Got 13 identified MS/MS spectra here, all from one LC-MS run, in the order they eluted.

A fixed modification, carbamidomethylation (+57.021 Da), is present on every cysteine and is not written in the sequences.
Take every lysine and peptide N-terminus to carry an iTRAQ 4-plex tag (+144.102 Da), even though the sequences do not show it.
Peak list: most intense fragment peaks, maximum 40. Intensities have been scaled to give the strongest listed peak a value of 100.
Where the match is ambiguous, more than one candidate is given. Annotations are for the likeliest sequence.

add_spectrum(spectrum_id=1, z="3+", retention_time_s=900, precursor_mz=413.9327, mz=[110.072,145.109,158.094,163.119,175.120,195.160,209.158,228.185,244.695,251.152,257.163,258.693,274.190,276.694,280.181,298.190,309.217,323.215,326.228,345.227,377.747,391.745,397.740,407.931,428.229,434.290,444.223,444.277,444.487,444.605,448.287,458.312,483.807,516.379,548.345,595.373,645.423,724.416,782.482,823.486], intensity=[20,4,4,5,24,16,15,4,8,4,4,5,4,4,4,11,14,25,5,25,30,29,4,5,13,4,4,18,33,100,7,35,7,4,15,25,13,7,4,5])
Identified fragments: 175.120 -> y1 +R, 274.190 -> y2 +V, 345.227 -> y3 +A, 458.312 -> y4 +L, 595.373 -> y5 +H, 298.190 -> y5^2+, 724.416 -> y6 +E, 823.486 -> y7 +V, 209.158 -> b1^2+ +K, 516.379 -> b2 +V, 258.693 -> b2^2+, 645.423 -> b3 +E, 323.215 -> b3^2+, 782.482 -> b4 +H, 391.745 -> b4^2+, 448.287 -> b5^2+ +L, 483.807 -> b6^2+ +A, 158.094 -> y1-NH3, 257.163 -> y2-NH3, 407.931 -> p-H2O^3+, 251.152 -> int(HL), 110.072 -> immonium H, 145.109 -> whole tag
Match: KVEHLAVR (99%)
Formula: C50[13C]6H98N16[15N]2O13 | Mass error: +4.8 ppm

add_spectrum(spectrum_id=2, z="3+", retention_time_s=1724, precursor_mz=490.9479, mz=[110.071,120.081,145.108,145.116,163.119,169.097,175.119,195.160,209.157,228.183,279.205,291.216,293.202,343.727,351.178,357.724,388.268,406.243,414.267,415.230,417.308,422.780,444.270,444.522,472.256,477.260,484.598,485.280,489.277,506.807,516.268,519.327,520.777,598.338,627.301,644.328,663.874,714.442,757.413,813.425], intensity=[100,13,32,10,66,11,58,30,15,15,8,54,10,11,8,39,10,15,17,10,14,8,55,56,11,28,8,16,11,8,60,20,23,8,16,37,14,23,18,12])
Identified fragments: 175.119 -> y1 +R, 516.268 -> y4 +GFH, 644.328 -> y5 +Q, 757.413 -> y6 +L, 417.308 -> b1 +K, 209.157 -> b1^2+, 293.202 -> b3^2+ +PA, 714.442 -> b4 +E, 357.724 -> b4^2+, 414.267 -> b5^2+ +L, 506.807 -> b7^2+ +QG, 627.301 -> y5-NH3, 485.280 -> p-NH3^3+, 169.097 -> int(PA), 110.071 -> immonium H, 120.081 -> immonium F, 145.108 -> whole tag
Match: KPAELQGFHR (99%)
Formula: C61[13C]6H107N19[15N]2O16 | Mass error: -8.7 ppm | Taxon: Homo sapiens

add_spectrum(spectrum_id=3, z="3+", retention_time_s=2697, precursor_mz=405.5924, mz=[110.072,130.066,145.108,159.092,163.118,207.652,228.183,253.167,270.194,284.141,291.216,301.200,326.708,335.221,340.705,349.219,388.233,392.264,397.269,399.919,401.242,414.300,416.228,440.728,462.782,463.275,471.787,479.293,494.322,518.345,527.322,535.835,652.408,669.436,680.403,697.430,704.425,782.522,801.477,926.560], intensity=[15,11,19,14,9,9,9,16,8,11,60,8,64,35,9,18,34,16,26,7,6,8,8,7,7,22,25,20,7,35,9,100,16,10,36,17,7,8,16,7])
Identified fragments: 291.216 -> y1 +K, 518.345 -> y3 +IN, 704.425 -> y4 +W, 801.477 -> y5 +P, 401.242 -> y5^2+, 479.293 -> y6^2+ +R, 414.300 -> b2 +IR, 207.652 -> b2^2+, 697.430 -> b4 +PW, 349.219 -> b4^2+, 462.782 -> b6^2+ +IN, 388.233 -> y2-NH3, 397.269 -> b2-NH3, 494.322 -> b3-NH3, 680.403 -> b4-NH3, 340.705 -> b4-NH3^2+, 669.436 -> a4, 399.919 -> p-NH3^3+, 284.141 -> int(PW), 159.092 -> immonium W, 145.108 -> whole tag
Match: IRPWINK (99%)
Formula: C52[13C]6H95N15[15N]2O11 | Mass error: +1.2 ppm | Taxon: Homo sapiens

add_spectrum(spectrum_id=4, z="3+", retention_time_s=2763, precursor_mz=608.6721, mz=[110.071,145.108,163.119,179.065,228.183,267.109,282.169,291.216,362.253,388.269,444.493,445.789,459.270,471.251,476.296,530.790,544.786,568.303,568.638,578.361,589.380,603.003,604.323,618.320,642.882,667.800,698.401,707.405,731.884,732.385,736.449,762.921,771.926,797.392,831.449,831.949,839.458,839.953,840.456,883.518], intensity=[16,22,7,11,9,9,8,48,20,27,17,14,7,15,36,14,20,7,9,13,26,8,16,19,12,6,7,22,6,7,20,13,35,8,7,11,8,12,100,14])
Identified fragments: 291.216 -> y1 +K, 362.253 -> y2 +A, 476.296 -> y3 +N, 589.380 -> y4 +L, 736.449 -> y5 +F, 883.518 -> y6 +F, 578.361 -> y7^2+ +K, 642.882 -> y8^2+ +E, 707.405 -> y9^2+ +E, 771.926 -> y10^2+ +E, 282.169 -> b1 +H, 471.251 -> b5^2+, 544.786 -> b6^2+ +F, 618.320 -> b7^2+ +F, 731.884 -> b9^2+ +LN, 459.270 -> y3-NH3, 698.401 -> y9-H2O^2+, 762.921 -> y10-H2O^2+, 603.003 -> p-NH3^3+, 110.071 -> immonium H, 145.108 -> whole tag, 732.385 -> b9^2+ iso1
Match: HEEEKFFLNAK (99%)
Formula: C76[13C]9H130N19[15N]3O22 | Mass error: +0.1 ppm | Taxon: Homo sapiens

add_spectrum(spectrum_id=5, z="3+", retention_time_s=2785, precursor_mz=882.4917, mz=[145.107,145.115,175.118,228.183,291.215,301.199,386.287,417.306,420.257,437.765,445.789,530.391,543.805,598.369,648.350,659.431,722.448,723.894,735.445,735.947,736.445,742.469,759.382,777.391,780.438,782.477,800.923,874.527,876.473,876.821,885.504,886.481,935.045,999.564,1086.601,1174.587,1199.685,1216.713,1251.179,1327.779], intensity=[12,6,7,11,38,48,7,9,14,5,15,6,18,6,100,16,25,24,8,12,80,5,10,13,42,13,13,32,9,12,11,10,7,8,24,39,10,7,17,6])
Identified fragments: 291.215 -> y1 +K, 420.257 -> y2 +E, 648.350 -> y4 +PM, 777.391 -> y5 +E, 1174.587 -> y9, 723.894 -> y10^2+ +K, 780.438 -> y11^2+ +I, 886.481 -> y13^2+ +PD, 417.306 -> b1 +K, 530.391 -> b2 +L, 659.431 -> b3 +E, 874.527 -> b5 +TN, 437.765 -> b5^2+, 1086.601 -> b7 +PD, 543.805 -> b7^2+, 1199.685 -> b8 +I, 736.445 -> b9^2+ +K, 885.504 -> b12^2+ +PSN, 935.045 -> b13^2+ +V, 999.564 -> b14^2+ +E, 759.382 -> y5-H2O, 742.469 -> b4-H2O, 876.821 -> p-NH3^3+, 386.287 -> int(IK), 598.369 -> int(PDIK), 145.107 -> whole tag
Match: KLETNPDIKPSNVEPMEK (99%)
Formula: C105[13C]12H197N27[15N]4O35S | Mass error: -2.3 ppm | Taxon: Homo sapiens

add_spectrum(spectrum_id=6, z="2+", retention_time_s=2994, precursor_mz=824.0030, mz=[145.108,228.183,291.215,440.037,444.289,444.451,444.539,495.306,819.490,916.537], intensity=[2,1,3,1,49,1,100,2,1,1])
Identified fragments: 291.215 -> y1 +K, 495.306 -> y3 +GF, 819.490 -> y6 +PNI, 916.537 -> y7 +P, 145.108 -> whole tag
Match: LNSKPPNIGFK (90%)
Formula: C68[13C]9H127N18[15N]3O18 | Mass error: +2.0 ppm | Taxon: Homo sapiens

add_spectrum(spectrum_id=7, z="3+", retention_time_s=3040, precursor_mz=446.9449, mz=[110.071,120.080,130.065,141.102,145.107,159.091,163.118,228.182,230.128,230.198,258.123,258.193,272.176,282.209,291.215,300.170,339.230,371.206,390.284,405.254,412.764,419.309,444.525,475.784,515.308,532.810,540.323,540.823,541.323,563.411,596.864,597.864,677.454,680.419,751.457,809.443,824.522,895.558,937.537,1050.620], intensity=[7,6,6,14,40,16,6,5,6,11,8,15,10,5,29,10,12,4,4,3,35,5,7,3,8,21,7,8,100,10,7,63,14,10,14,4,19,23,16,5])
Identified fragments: 291.215 -> y1 +K, 563.411 -> y2 +K, 282.209 -> y2^2+, 677.454 -> y3 +N, 339.230 -> y3^2+, 824.522 -> y4 +F, 412.764 -> y4^2+, 895.558 -> y5 +A, 541.323 -> y6^2+ +W, 258.193 -> b1 +I, 515.308 -> b3 +WA, 532.810 -> y6-NH3^2+, 230.198 -> a1, 230.128 -> int(WA-CO), 258.123 -> int(WA), 120.080 -> immonium F, 159.091 -> immonium W, 145.107 -> whole tag
Match: IWAFNKK (99%)
Formula: C57[13C]9H103N14[15N]3O12 | Mass error: -4.2 ppm | Taxon: Homo sapiens

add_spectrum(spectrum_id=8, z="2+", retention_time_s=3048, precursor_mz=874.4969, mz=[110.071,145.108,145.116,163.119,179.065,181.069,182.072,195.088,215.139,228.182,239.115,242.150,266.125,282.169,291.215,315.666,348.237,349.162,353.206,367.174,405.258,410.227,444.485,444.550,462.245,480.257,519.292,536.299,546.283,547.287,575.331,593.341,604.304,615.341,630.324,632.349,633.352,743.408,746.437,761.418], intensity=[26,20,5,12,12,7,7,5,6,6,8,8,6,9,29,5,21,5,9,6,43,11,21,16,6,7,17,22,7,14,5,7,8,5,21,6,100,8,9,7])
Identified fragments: 291.215 -> y1 +K, 348.237 -> y2 +G, 405.258 -> y3 +G, 536.299 -> y4 +M, 633.352 -> y5 +P, 746.437 -> y6 +I, 282.169 -> b1 +H, 353.206 -> b2 +A, 410.227 -> b3 +G, 547.287 -> b4 +H, 761.418 -> b6 +TL, 630.324 -> b5-H2O, 743.408 -> b6-H2O, 519.292 -> a4, 195.088 -> int(GH), 215.139 -> int(TL), 239.115 -> int(HT), 242.150 -> int(LQ), 266.125 -> int(AGH), 367.174 -> int(AGHT), 110.071 -> immonium H, 145.108 -> whole tag
Match: HAGHTLLQIPMGGK (99%)
Formula: C72[13C]6H130N22[15N]2O19S | Mass error: -0.8 ppm | Taxon: Homo sapiens

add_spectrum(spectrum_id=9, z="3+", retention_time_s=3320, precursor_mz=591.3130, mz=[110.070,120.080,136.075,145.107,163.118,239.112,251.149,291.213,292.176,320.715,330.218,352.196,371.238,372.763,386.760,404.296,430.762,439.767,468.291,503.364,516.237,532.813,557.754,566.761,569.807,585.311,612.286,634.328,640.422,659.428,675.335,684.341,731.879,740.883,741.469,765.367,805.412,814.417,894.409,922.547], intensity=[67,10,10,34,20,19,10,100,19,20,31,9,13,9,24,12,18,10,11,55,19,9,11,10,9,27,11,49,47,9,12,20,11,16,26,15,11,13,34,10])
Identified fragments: 291.213 -> y1 +K, 503.364 -> y3 +LV, 640.422 -> y4 +H, 320.715 -> y4^2+, 741.469 -> y5 +T, 371.238 -> y5^2+, 439.767 -> y6^2+ +H, 569.807 -> y8^2+ +ME, 684.341 -> y11^2+ +GGD, 740.883 -> y12^2+ +L, 292.176 -> b1 +F, 634.328 -> b5, 765.367 -> b6 +M, 894.409 -> b7 +E, 516.237 -> b8^2+ +H, 566.761 -> b9^2+ +T, 430.762 -> y6-H2O^2+, 675.335 -> y11-H2O^2+, 731.879 -> y12-H2O^2+, 557.754 -> b9-H2O^2+, 585.311 -> p-H2O^3+, 239.112 -> int(HT), 251.149 -> int(HL), 352.196 -> int(THL), 110.070 -> immonium H, 120.080 -> immonium F, 145.107 -> whole tag
Match: FLGGDMEHTHLVK (99%)
Formula: C74[13C]6H126N20[15N]2O21S | Mass error: -9.0 ppm | Taxon: Homo sapiens

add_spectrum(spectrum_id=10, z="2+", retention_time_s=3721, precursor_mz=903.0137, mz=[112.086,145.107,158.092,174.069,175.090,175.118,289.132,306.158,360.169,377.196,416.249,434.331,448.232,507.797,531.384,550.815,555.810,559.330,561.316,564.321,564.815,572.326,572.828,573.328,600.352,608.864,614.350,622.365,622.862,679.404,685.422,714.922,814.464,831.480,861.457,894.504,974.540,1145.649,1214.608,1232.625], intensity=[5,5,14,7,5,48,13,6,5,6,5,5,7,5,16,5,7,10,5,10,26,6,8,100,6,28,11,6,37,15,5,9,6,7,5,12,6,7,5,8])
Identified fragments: 175.118 -> y1 +R, 306.158 -> y2 +M, 377.196 -> y3 +A, 448.232 -> y4 +A, 561.316 -> y5 +L, 861.457 -> y8 +SNV, 974.540 -> y9 +L, 1232.625 -> y11 +EE, 1145.649 -> b7, 573.328 -> b7^2+, 622.862 -> b8^2+ +V, 679.404 -> b9^2+ +L, 714.922 -> b10^2+ +A, 158.092 -> y1-NH3, 289.132 -> y2-NH3, 360.169 -> y3-NH3, 1214.608 -> y11-H2O, 685.422 -> b3-NH3, 814.464 -> b4-NH3, 507.797 -> b6-NH3^2+, 564.321 -> b7-H2O^2+, 564.815 -> b7-NH3^2+, 614.350 -> b8-NH3^2+, 894.504 -> p-NH3^2+, 112.086 -> immonium R-NH3, 145.107 -> whole tag
Match: KREELSNVLAAMR (99%)
Formula: C71[13C]6H137N23[15N]2O22S | Mass error: -5.8 ppm | Taxon: Homo sapiens

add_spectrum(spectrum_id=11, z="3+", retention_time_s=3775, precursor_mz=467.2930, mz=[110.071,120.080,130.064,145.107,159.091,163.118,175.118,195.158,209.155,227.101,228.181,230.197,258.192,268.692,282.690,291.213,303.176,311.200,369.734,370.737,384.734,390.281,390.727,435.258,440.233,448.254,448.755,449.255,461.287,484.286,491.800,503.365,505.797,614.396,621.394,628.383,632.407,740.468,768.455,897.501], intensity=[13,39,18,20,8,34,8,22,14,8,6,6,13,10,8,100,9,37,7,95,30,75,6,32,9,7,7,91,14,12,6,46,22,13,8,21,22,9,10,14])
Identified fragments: 291.213 -> y1 +K, 390.281 -> y2 +V, 503.365 -> y3 +L, 632.407 -> y4 +E, 209.155 -> b1^2+ +K, 282.690 -> b2^2+ +F, 621.394 -> b3 +G, 311.200 -> b3^2+, 768.455 -> b4 +F, 384.734 -> b4^2+, 897.501 -> b5 +E, 449.255 -> b5^2+, 505.797 -> b6^2+ +L, 614.396 -> y4-H2O, 740.468 -> a4, 461.287 -> p-H2O^3+, 120.080 -> immonium F, 145.107 -> whole tag
Match: KFGFELVK (99%)
Formula: C60[13C]9H110N13[15N]3O14 | Mass error: -2.0 ppm | Taxon: Homo sapiens

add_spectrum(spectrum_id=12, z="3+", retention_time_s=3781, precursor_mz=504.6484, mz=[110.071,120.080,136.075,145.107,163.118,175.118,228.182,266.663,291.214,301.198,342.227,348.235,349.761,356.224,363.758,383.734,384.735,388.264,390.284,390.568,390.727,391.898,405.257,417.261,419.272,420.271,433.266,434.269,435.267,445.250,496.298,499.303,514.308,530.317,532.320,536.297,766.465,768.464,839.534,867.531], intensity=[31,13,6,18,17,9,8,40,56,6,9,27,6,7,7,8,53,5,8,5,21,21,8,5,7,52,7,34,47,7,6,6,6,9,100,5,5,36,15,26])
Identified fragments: 291.214 -> y1 +K, 348.235 -> y2 +G, 435.267 -> y3 +S, 532.320 -> y4 +P, 266.663 -> y4^2+, 356.224 -> b3^2+ +KFF, 768.464 -> b4 +G, 384.735 -> b4^2+, 867.531 -> b5 +V, 434.269 -> b5^2+, 417.261 -> y3-H2O, 514.308 -> y4-H2O, 839.534 -> a5, 120.080 -> immonium F, 145.107 -> whole tag
Match: KFFGVIPSGK (99%)
Formula: C65[13C]9H118N15[15N]3O15 | Mass error: -0.2 ppm | Taxon: Homo sapiens

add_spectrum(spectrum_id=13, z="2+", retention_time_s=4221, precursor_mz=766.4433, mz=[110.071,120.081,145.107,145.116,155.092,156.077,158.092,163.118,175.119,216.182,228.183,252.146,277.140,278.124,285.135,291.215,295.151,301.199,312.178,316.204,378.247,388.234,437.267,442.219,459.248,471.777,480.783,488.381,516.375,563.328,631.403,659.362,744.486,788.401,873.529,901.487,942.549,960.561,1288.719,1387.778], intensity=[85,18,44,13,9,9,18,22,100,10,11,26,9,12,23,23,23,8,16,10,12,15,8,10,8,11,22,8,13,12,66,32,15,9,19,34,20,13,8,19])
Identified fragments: 175.119 -> y1 +R, 312.178 -> y2 +H, 459.248 -> y3 +F, 659.362 -> y5 +SL, 788.401 -> y6 +E, 901.487 -> y7 +L, 1288.719 -> y9 +KD, 516.375 -> b2 +VK, 631.403 -> b3 +D, 744.486 -> b4 +L, 873.529 -> b5 +E, 437.267 -> b5^2+, 960.561 -> b6 +S, 480.783 -> b6^2+, 158.092 -> y1-NH3, 295.151 -> y2-NH3, 442.219 -> y3-NH3, 942.549 -> b6-H2O, 471.777 -> b6-H2O^2+, 216.182 -> a1, 488.381 -> a2, 285.135 -> int(FH), 388.234 -> int(KD), 110.071 -> immonium H, 120.081 -> immonium F, 145.107 -> whole tag
Match: VKDLESLFHR (99%)
Formula: C64[13C]6H114N18[15N]2O18 | Mass error: -2.7 ppm | Taxon: Homo sapiens

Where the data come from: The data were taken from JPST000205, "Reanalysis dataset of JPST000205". Species sampled: Homo sapiens. Quantitative proteomics comparing a metastatic clone of the colorectal cancer cell line HCT116 with its non-metastatic parent clone. Samples were iTRAQ 4-plex labelled (metastatic: 116/117. The proteins underwent trypsin digestion. The mass spectrometer was LTQ Orbitrap Velos.